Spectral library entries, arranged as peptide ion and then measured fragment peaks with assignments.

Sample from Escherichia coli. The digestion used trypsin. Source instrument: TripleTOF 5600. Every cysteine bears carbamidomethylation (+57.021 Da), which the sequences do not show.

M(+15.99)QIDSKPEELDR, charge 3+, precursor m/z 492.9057
> 1088.562 1817
> 1018.455 2727
> 820.507 1817
> 780.368 2744
> 758.381 9999 y6
> 758.353 6362
> 661.336 4563
> 656.846 4545
> 601.314 7763 y10++
> 597.219 2062
> 592.832 2062
> 545.255 1817
> 544.765 9091 y9++
> 532.264 5707 y4
> 504.211 1817 b4
> 487.257 5454 y8++
> 487.188 2727 b4-NH3
> 481.235 1817
> 475.088 2062
> 471.575 4563 prec-CH4SO+++
> 407.119 1835
> 403.234 6616 y3
> 393.191 1817
> 391.528 1817
> 389.188 2727 b3
> 361.194 1817 a3
> 356.149 1817 internal-PEE
> 334.155 2062
> 330.068 2062
> 313.154 1817
> 273.115 1817 y2-NH3
> 227.108 2062
> 175.122 3669 y1
> 165.072 4545
> 129.102 4545
Confidence: firm, 99%

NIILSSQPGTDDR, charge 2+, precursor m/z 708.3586
> 1509.761 1140
> 1188.625 5131
> 1188.569 5698 y11
> 1075.517 7978 y10
> 1075.447 2280
> 962.446 3989
> 962.403 6840 y9
> 933.443 2849
> 875.404 7978
> 853.450 1863
> 788.349 635 y7
> 787.333 2433
> 774.407 2861
> 773.409 2849
> 756.464 1140
> 756.417 3420 b7
> 739.370 2280
> 738.858 1140
> 702.660 1920
> 702.337 9999
> 683.333 1721
> 660.295 9691 y6
> 636.350 1721
> 633.302 2433
> 594.799 2280 y11++
> 464.178 1140
> 454.301 4560 b4
> 424.134 1710
> 389.155 1140
> 341.227 5698
> 290.151 1710 y2
> 276.062 2280
> 258.108 1863
> 228.135 6269 b2
> 227.178 1140
> 200.141 7411 a2
> 183.110 1140
> 153.062 1140
Confidence: firm, 99%